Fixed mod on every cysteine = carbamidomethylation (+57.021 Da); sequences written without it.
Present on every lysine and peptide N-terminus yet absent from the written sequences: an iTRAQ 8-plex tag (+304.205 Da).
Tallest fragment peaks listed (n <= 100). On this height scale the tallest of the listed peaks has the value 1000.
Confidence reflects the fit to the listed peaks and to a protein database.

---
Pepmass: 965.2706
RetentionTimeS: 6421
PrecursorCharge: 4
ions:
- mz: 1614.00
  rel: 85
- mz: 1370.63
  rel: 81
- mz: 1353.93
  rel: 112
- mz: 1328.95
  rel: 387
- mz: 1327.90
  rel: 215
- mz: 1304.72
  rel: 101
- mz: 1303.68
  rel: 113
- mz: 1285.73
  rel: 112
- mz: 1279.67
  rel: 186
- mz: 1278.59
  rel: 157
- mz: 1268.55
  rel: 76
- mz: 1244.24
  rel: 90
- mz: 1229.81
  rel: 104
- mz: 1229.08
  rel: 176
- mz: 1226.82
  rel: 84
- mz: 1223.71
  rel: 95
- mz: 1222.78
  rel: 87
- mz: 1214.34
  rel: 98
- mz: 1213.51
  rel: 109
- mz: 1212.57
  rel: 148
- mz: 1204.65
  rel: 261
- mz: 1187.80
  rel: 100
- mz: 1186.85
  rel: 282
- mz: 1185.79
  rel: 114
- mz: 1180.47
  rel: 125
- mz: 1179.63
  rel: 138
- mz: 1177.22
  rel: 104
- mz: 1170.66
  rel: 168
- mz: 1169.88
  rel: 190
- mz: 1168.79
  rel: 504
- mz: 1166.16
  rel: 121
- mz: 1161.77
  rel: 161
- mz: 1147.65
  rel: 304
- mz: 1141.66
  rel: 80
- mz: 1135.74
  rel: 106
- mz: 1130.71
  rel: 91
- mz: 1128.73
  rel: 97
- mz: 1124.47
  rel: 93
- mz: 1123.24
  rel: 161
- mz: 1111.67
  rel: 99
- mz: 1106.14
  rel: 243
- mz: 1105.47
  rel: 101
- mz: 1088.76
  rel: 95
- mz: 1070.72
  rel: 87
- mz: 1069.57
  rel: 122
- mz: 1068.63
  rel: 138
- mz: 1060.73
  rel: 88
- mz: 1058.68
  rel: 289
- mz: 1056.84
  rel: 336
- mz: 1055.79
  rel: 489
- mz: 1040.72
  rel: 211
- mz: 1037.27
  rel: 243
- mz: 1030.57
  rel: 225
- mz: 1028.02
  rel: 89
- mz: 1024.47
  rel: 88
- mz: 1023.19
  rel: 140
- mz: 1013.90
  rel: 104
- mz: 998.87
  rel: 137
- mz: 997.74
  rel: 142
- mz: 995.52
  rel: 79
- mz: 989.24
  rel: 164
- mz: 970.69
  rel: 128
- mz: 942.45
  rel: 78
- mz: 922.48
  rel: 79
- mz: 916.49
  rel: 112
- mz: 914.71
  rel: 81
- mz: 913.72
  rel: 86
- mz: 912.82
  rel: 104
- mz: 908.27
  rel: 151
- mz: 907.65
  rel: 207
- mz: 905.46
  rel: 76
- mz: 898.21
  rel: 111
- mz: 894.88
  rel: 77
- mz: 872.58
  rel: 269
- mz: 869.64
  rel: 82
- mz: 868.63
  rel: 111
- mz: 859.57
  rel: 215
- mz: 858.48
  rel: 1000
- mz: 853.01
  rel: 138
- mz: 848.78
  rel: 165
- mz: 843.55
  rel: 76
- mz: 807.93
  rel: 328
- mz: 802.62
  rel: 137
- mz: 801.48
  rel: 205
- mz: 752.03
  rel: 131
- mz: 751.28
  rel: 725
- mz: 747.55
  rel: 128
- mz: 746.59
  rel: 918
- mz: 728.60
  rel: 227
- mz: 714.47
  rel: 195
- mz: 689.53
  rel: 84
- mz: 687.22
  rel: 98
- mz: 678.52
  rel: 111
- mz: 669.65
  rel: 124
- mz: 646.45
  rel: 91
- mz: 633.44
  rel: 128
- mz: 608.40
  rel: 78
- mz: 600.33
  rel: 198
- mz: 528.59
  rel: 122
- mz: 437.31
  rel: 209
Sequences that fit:
1. IQSIPLVIGQFLEAVDQNTAIVGSTTGSNYYVR | 99%
Mods: only the fixed ones; Precursor mass error: +0.4 ppm; Explained intensity: 46%; Bond coverage: 19 of 32; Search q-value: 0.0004; Protein match: 26S proteasome regulatory subunit 6B (Psmc4, Q63570); Location: 82-114; Precursor neutral mass: 3857.053 Da
Peaks accounted for: 437.31 [y3]; 600.33 [y4]; 633.44 [b3]; 714.47 [y5]; 746.59 [b4]; 747.55 [b4 isotope]; 751.28 [b11^2+]; 801.48 [y6]; 802.62 [y6 isotope]; 858.48 [y7]; 859.57 [y7 isotope]; 942.45 [y8-NH3]; 1023.19 [y19^2+]; 1055.79 [b7]; 1056.84 [b7 isotope]; 1058.68 [y20^2+]; 1060.73 [y9]; 1123.24 [y21^2+]; 1135.74 [b18^2+]; 1147.65 [y10]; 1168.79 [b8]; 1169.88 [b8 isotope]; 1179.63 [y22^2+]; 1204.65 [y11]; 1278.59 [b21^2+]; 1285.73 [y12-H2O]; 1303.68 [y12]; 1304.72 [y12 isotope]; 1327.90 [b22^2+]; 1353.93 [b10]

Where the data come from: The biological source of the sample is Rattus rattus. The sample: material: INS-1E insulinoma cells; strain: INS-1E. Peptides were produced with trypsin as the protease. Instrument: LTQ Orbitrap Velos; fragmentation: CID. Fragment masses are of low resolution, good to about 0.5 m/z.